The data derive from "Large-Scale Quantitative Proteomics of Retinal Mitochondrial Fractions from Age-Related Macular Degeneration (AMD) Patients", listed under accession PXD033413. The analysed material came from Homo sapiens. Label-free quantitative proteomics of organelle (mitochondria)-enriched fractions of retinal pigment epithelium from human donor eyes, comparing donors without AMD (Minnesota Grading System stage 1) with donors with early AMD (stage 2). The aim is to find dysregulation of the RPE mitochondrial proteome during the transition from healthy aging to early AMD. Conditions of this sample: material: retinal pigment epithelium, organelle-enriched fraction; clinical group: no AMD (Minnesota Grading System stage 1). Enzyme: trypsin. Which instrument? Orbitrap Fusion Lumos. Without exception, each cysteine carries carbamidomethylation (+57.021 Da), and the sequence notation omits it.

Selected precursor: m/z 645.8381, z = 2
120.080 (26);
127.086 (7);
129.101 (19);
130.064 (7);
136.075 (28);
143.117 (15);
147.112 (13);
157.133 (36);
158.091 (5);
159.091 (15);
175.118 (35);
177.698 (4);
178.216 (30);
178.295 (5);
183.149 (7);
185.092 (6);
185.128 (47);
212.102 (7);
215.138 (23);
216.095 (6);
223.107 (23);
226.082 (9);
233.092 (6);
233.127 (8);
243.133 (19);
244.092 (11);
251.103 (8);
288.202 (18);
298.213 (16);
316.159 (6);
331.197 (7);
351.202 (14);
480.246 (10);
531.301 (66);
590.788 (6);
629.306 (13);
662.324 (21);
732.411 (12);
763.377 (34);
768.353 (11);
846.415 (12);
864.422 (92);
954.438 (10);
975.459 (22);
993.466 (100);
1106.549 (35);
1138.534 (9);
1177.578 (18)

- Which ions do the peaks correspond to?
  175.12: y1+ +R, 288.20: y2+ +I, 662.32: y5+ +MNE, 763.38: y6+ +T, 864.42: y7+ +T, 993.47: y8+ +E, 1106.55: y9+ +I, 1177.58: y10+ +A, 185.13: b2+ +LA, 298.21: b3+ +I, 158.09: y1-NH3+, 846.42: y7-H2O+, 975.46: y8-H2O+, 157.13: a2+, 215.14: internal IE-CO, 216.10: internal NE-CO, 226.08: internal NE-H2O, 243.13: internal IE, 244.09: internal NE

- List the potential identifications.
  LAIETTMNEIR - 0.99

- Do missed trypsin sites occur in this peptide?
  It has none.

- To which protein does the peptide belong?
  KICSTOR complex protein SZT2 (SZT2, Q5T011), residues 1688 to 1698.

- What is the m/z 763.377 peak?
  Peak at m/z 763.377, assigned y6+: the last 6 residues (TMNEIR), charge 1+.

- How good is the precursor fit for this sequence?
  Using the theoretical m/z of 645.8397, one obtains an error of -2.5 ppm.